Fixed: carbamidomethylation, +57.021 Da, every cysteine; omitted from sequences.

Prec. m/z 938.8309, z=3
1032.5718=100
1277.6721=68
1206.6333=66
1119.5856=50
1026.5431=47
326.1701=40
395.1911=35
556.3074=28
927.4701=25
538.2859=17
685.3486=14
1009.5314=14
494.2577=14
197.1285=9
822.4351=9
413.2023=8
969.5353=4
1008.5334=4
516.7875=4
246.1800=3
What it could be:
* SLQNLELEVPVESVASSPLNGLYEVK - 90%
Elemental formula: C125H204N30O43
Theoretical neutral mass: 2813.4699 Da
Cleavages seen: 10 of 25
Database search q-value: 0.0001
Protein match: Thiol:disulfide interchange protein (dsbC, Q88MU9)
Neutral mass: 2813.471 Da
Residues whose order the peaks leave open: S1-L5, L7-E8, P10-V14, P18-L19, N20-L22, Y23-E24, V25-K26
Assignments: 197.13 = int. VP; 246.18 = y2; 326.17 = int. EVP; 413.20 = int. PVES; 516.79 = y9++; 538.29 = y4; 556.31 = b5; 685.35 = b6; 822.44 = y7; 927.47 = b8; 1008.53 = b9-H2O; 1026.54 = b9; 1032.57 = y9; 1206.63 = y11; 1277.67 = y12

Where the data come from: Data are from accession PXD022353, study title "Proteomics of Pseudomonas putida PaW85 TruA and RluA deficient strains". Sample source (organism): Pseudomonas putida KT2440. The sample: strain: PaW85 (KT2440 isogenic); material: whole cells; genotype: wild type; medium: M9 glucose + casamino acids; time: mid-log phase. The peptides come from proteins digested with trypsin. Mass spectrometer: LTQ Orbitrap XL.